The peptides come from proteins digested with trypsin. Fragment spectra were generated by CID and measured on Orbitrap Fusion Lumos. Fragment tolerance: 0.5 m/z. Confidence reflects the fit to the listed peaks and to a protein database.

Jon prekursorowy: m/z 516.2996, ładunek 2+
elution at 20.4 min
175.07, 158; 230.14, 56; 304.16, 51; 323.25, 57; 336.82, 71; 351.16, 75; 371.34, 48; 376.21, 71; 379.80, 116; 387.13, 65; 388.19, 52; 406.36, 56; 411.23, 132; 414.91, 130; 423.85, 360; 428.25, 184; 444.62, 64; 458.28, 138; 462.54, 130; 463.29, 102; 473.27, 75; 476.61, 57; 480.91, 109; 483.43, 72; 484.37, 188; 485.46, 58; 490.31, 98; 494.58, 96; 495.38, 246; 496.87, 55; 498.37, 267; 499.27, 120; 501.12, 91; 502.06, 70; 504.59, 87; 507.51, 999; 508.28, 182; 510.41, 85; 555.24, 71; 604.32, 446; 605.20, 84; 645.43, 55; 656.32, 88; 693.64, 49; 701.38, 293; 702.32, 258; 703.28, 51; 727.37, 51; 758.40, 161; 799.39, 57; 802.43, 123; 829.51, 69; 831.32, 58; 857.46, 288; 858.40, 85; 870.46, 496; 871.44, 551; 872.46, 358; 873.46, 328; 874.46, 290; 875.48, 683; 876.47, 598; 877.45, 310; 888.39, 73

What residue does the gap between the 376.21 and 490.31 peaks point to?
The gap is 114.10, which matches asparagine (N), residue mass 114.04.

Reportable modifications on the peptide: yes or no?
Yes. Modification entry: a TMTpro tag on the N-terminus.

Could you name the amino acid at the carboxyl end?
Arginine, i.e. R.

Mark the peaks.
| m/z | ion |
|---|---|
| 175.07 | y_1 |
| 428.25 | y_4 |
| 656.32 | y_6 |
| 376.21 | b_1 |
| 490.31 | b_2 |
| 604.32 | b_3 |
| 701.38 | b_4 |
| 758.40 | b_5 |
| 857.46 | b_6 |
| 411.23 | y_4-NH3 |
| 473.27 | b_2-NH3 |
| 829.51 | a_6 |
| 507.51 | precursor-H2O++ |
| 605.20 | b_3 isotope |
| 858.40 | b_6 isotope |

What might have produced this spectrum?
- (tmtpro)-ANNPGVR - 98%

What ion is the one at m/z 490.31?
That's b_2 at m/z 490.31, in other words the first 2 residues (AN), charge 1+.

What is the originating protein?
Endonuclease/exonuclease/phosphatase family domain-containing protein 1 (Eepd1, Q5XI74), residues 276 to 282.